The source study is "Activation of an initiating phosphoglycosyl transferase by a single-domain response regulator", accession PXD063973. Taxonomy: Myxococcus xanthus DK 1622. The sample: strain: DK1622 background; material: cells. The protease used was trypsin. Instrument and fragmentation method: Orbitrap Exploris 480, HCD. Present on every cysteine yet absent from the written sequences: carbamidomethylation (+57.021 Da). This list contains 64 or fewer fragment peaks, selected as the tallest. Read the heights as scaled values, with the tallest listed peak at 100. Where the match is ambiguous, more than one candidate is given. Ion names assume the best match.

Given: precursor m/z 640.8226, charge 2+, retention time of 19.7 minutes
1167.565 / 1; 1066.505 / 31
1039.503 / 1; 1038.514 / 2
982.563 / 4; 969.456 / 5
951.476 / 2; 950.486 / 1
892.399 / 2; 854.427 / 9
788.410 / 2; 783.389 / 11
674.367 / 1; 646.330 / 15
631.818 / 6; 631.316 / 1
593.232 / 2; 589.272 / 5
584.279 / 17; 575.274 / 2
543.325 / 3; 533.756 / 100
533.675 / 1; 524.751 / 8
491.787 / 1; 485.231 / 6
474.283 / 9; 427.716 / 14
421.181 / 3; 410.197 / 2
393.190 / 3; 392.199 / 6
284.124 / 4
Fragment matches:
- 474.283: y3
- 646.330: y5
- 783.389: y6
- 392.199: y6²⁺
- 854.427: y7
- 427.716: y7²⁺
- 969.456: y8
- 485.231: y8²⁺
- 1066.505: y9
- 533.756: y9²⁺
- 584.279: y10²⁺
- 524.751: y9-H2O²⁺
- 575.274: y10-H2O²⁺
- 631.818: prec-H2O²⁺
- 284.124: internal PDA
- 421.181: internal PDAH
- 593.232: internal PDAHGD
Leading candidate: ITPDAHGDWLR (firm)
Modified residues: none
Calculated mass: 1279.6309 Da
Precursor error: -0.2 ppm
Cleavages seen: 7 of 10
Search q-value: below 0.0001
Taxon: Myxococcus xanthus
Measured neutral mass: 1279.631 Da
Residues the ladder does not order: G7-D8, W9-R11